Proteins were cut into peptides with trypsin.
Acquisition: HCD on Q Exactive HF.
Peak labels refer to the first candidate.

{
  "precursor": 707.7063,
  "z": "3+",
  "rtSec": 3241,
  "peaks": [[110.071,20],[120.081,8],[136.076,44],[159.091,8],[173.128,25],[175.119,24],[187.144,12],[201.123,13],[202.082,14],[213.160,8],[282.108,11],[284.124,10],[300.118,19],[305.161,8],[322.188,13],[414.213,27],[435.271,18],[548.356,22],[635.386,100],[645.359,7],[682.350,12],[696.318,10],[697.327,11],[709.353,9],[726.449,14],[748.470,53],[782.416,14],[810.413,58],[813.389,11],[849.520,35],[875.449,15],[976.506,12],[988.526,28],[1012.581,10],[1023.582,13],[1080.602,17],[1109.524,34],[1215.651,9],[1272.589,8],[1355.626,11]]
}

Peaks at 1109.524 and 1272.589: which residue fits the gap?
The spacing of 163.065 matches tyrosine (Y), whose residue mass is 163.063.

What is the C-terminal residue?
That is arginine (R).

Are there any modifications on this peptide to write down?
None to report.

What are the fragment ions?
{"y1+ +R": 175.119, "y2+ +F": 322.188, "y3+ +L": 435.271, "y4+ +I": 548.356, "y5+ +S": 635.386, "y6+ +I": 748.470, "y7+ +T": 849.520, "y8+ +Y": 1012.581, "b3+ +YLH": 414.213, "b6+ +PEG": 697.327, "b7+ +L": 810.413, "b10+ +PSD": 1109.524, "b11+ +Y": 1272.589, "y2-NH3+": 305.161, "b12-H2O+": 1355.626, "a7+": 782.416, "int IS-CO": 173.128, "int IS": 201.123, "int PSD-H2O": 282.108, "int PEG": 284.124, "int PSD": 300.118, "Imm-H": 110.071, "Imm-F": 120.081, "Imm-Y": 136.076}

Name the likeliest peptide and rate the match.
YLHPEGLPSDYTISILFR
Probability correct: 0.99